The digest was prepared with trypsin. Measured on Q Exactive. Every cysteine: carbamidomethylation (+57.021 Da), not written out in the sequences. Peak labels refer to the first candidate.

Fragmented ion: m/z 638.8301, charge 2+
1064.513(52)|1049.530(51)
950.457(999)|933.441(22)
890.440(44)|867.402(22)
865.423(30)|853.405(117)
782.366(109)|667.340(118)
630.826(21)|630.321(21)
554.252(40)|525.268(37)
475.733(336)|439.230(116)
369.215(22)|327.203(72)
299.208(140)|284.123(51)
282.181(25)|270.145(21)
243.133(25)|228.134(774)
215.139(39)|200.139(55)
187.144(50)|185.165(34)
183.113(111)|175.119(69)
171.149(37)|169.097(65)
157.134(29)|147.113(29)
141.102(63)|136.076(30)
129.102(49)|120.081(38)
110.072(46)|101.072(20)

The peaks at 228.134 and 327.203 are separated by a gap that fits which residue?
Here the gap is 99.069, a match for valine (V) with its residue mass of 99.068.

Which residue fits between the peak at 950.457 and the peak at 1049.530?
Observed 99.073, residue mass 99.068, matched to valine (V).

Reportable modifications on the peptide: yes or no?
Yes, report deamidation on N7.

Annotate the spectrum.
y1 = 175.119, y3 = 439.230, y4 = 554.252, y5 = 667.340, y6 = 782.366, y7 = 853.405, y8 = 950.457, y8^2 = 475.733, y9 = 1049.530, y9^2 = 525.268, b3 = 228.134, b4 = 327.203, a2 = 101.072, a3 = 200.139, a4 = 299.208, precursor-NH3^2 = 630.321, internal PA-CO = 141.102, internal PA = 169.097, internal PAN[Deamidated] = 284.123, imm. Y = 136.076, precursor-NH3^2 13C = 630.826

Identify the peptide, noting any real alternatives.
* AGVVPAN[Deamidated]IDYTR, near certain

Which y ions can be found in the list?
y1, y3, y4, y5, y6, y7, y8 and y9.

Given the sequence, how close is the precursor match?
Since the calculated m/z is 638.8302, the error works out to -0.2 ppm.

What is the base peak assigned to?
The peak at m/z 950.457 comes from y8, that is, the last 8 residues (PANIDYTR), charge 1+.

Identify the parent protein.
ABC transporter substrate-binding protein (F7D13_03930, A0ABX6EFQ4, Methylocystis rosea), residues 311 to 322.